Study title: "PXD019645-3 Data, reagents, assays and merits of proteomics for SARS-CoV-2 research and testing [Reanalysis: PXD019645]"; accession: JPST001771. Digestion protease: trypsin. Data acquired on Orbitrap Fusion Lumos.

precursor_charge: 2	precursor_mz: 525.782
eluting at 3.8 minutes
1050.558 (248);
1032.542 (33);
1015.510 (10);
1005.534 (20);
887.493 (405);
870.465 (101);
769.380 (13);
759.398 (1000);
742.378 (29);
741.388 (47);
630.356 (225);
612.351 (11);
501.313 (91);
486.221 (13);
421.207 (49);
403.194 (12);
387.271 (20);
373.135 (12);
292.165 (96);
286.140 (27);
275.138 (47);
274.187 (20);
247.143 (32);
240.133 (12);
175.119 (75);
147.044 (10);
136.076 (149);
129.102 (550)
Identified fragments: 175.12 (y1), 274.19 (y2), 387.27 (y3), 501.31 (y4), 630.36 (y5), 759.40 (y6), 887.49 (y7), 292.17 (b2), 421.21 (b3), 612.35 (y5-18), 741.39 (y6-18), 742.38 (y6-17), 870.47 (y7-17), 275.14 (b2-17), 403.19 (b3-18), 1050.56 (parent), 373.14 (internal EEN), 486.22 (internal EENL), 136.08 (immonium Y)
ID: YKEENLVR (prob. 99%)
Elemental formula: C46H75N13O15
Matched intensity: 79%
Bonds covered: 7 of 7
Neutral mass: 1049.549 Da